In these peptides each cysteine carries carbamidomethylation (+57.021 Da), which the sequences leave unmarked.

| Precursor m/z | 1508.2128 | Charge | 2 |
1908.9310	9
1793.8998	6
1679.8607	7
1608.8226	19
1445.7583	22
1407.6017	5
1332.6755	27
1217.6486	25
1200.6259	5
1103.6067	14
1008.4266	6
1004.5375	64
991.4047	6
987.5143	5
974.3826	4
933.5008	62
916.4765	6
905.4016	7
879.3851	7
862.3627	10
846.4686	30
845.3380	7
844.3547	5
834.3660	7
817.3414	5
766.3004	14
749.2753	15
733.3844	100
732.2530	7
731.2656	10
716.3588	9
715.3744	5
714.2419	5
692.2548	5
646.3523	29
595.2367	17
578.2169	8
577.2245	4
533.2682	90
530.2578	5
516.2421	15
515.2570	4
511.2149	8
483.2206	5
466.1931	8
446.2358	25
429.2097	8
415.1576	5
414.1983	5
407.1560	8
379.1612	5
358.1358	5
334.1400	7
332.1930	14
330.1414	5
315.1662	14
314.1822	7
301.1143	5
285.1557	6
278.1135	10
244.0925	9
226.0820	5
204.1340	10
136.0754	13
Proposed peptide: STYNENGIEVDNAYLDNVASLSISNQGK
Chance of being right: 99%
Alternatives: none
Modifications: none; Monoisotopic mass: 3014.4105 Da; Intensity explained: 91%; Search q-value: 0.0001
Interpreted peaks: y7 (733.3844) | y5 (533.2682) | y10 (1004.5375) | y9 (933.5008) | y8 (846.4686) | y6 (646.3523) | y13 (1332.6755) | y12 (1217.6486) | y4 (446.2358) | y14 (1445.7583) | y15 (1608.8226) | b5 (595.2367) | b7-NH3 (749.2753) | y5-NH3 (516.2421) | y3 (332.1930) | y11 (1103.6067) | b7 (766.3004) | y3-NH3 (315.1662) | Y immonium (136.0754) | b8-NH3 (862.3627) | internal YN (278.1135) | y2 (204.1340) | y18 (1908.9310) | y7-NH3 (716.3588) | internal NE (244.0925) | internal YNE (407.1560) | b4 (466.1931) | y4-NH3 (429.2097) | y16 (1679.8607) | b8 (879.3851) | y3-H2O (314.1822) | b3-H2O (334.1400) | b9-NH3 (991.4047) | b9 (1008.4266) | y17 (1793.8998) | y9-NH3 (916.4765) | internal NGI (285.1557) | internal NENG (415.1576) | y10-NH3 (987.5143) | internal SNQ (330.1414) | internal ENG (301.1143) | b6-NH3 (692.2548) | internal NE-H2O (226.0820) | internal ENGI (414.1983) | y12-NH3 (1200.6259) | y7-H2O (715.3744) | internal TYN (379.1612) | b13 (1407.6017) | internal NEN (358.1358) | y5-H2O (515.2570) | b5-H2O (577.2245)

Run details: The analysed material came from Prevotella intermedia ATCC 25611 = DSM 20706. Proteolysis was carried out with trypsin. Data acquired on Orbitrap Fusion Lumos.